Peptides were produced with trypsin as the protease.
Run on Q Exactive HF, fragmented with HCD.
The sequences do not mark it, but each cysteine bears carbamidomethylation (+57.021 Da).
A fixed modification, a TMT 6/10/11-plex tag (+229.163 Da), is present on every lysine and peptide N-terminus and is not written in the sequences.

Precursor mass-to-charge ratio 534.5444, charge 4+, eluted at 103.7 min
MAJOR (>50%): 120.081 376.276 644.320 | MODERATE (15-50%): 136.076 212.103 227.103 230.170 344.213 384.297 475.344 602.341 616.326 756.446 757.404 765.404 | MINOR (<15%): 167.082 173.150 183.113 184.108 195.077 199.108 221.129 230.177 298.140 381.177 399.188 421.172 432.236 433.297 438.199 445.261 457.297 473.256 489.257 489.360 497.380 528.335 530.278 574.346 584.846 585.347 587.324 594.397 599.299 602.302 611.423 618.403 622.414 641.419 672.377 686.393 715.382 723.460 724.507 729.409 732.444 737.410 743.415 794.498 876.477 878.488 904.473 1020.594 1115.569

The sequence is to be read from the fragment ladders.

With m/z 534.5444 and charge 4+, the precursor has a neutral mass of 2134.148 Da.

Reading the y ions from the C-terminus, with water plus a proton (19.018) as the start:
y1 376.276: +357.258 = K(+229.16)
y2 475.344: +99.068 = V
y3 622.414: +147.070 = F
y4 723.460: +101.046 = T
y5 794.498: +71.038 = A
y7 1020.594: +226.096 = tentatively E + P, order unknown
The whole peptide (MH+) lies 1114.56 above the last y ion, matching a gap that this step does not resolve

b series, read from the N-terminus, beginning at a proton (1.007):
b1 344.213: +343.206 = N with the terminal +229.16
b2 473.256: +129.043 = E
b3 530.278: +57.022 = G
b4 644.320: +114.042 = N
b5 757.404: +113.084 = L/I
b6 904.473: +147.069 = F
b8 1115.569: +211.096 = tentatively N + P, order unknown

Sequence with mass gaps: NEGNLF[211.096 Da][226.096 Da]ATFVK. Mass does not tell L from I, so L stands for either.

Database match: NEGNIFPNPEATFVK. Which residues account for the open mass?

211.096 = PN (calculated 211.096)
226.096 = PE (calculated 226.095)
The whole peptide comes to 2134.146 Da, against 2134.148 measured.

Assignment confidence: 99%
Peaks accounted for: 376.276: y1; 475.344: y2; 622.414: y3; 723.460: y4; 794.498: y5; 1020.594: y7; 344.213: b1; 473.256: b2; 530.278: b3; 644.320: b4; 757.404: b5; 904.473: b6; 1115.569: b8; 445.261: a2; 616.326: a4; 729.409: a5; 876.477: a6; 184.108: internal-PN-CO; 199.108: internal-PE-CO; 212.103: internal-PN; 227.103: internal-PE; 298.140: internal-PEA; 399.188: internal-PEAT; 438.199: internal-PNPE; 120.081: Imm-F; 230.170: intact tag